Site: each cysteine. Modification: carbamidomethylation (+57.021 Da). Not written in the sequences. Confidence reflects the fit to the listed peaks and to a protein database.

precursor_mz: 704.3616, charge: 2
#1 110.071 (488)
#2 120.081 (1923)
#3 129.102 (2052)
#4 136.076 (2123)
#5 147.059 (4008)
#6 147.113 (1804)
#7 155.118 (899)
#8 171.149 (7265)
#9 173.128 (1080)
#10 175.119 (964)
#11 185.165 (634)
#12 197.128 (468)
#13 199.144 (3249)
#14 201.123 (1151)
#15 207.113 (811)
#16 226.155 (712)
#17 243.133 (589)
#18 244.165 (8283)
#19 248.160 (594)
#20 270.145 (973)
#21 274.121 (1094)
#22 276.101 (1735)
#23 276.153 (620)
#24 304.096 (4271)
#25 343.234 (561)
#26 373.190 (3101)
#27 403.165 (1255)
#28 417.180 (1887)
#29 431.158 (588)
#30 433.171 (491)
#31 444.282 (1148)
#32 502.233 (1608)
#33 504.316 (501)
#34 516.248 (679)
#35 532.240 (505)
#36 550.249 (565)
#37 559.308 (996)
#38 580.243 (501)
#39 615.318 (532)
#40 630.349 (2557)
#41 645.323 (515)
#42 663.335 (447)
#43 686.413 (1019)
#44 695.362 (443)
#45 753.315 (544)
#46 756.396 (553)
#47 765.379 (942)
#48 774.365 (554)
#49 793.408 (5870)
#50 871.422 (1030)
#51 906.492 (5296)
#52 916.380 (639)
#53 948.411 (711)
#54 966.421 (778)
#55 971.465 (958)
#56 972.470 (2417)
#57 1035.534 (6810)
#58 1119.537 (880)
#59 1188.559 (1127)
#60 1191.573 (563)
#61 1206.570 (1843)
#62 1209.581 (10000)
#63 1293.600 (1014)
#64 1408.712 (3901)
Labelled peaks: -
Peptide: unknown
Precursor neutral mass: 1406.709 Da

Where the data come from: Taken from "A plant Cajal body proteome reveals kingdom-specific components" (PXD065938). The sample originates from Nicotiana benthamiana. Sample conditions: material: leaf nuclear fractions and isolated Cajal bodies; extract: fluorescence-activated sorted nuclei and particles, crosslink reversed; method: label-free, Orbitrap Exploris 480, top20 HCD; pooled peak list. Enzyme used for proteolysis: trypsin. Processing: isotope clusters collapsed and converted to charge 1; other peaks left as measured.